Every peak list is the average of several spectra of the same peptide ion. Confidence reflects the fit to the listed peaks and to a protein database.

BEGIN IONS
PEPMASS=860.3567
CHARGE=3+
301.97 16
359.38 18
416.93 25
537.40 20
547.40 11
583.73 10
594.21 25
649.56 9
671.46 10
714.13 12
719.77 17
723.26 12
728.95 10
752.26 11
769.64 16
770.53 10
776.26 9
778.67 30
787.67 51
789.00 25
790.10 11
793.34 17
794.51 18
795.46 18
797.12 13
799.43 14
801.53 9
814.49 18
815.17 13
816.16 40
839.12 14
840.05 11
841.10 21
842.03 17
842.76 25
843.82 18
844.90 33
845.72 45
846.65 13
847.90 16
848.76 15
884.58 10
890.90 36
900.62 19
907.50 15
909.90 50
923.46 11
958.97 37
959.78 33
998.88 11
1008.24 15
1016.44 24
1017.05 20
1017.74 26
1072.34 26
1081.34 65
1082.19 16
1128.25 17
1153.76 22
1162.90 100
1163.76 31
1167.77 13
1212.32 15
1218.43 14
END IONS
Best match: (+28.03)-Q(+0.98)YEDVEDEEEIGS(+79.97)DDDLTRGK(+28.03), low, 55%; (+28.03)-Q(+0.98)YEDVEDEEEIGSDDDLT(+79.97)RGK(+28.03), low, 40%
Protein: U3 small nucleolar RNA-associated protein 18 homolog (At5g14050, Q9FMU5); Location: 21-41; Taxon: Arabidopsis thaliana
Interpreted peaks (first sequence):
| m/z | ion |
|---|---|
| 359.38 | y6²⁺ |
| 416.93 | y7²⁺ |
| 776.26 | b6-NH3 |
| 787.67 | y14-H3PO4²⁺ |
| 793.34 | b6 |
| 814.49 | y7-H2O |
| 844.90 | y15-H3PO4²⁺ |
| 1008.24 | y17²⁺ |
| 1016.44 | y9-H3PO4 or y18-H3PO4²⁺ |

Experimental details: Taxon: Arabidopsis thaliana. Fragment ions were generated by CID. Expect fragment mass errors of up to 0.5 m/z.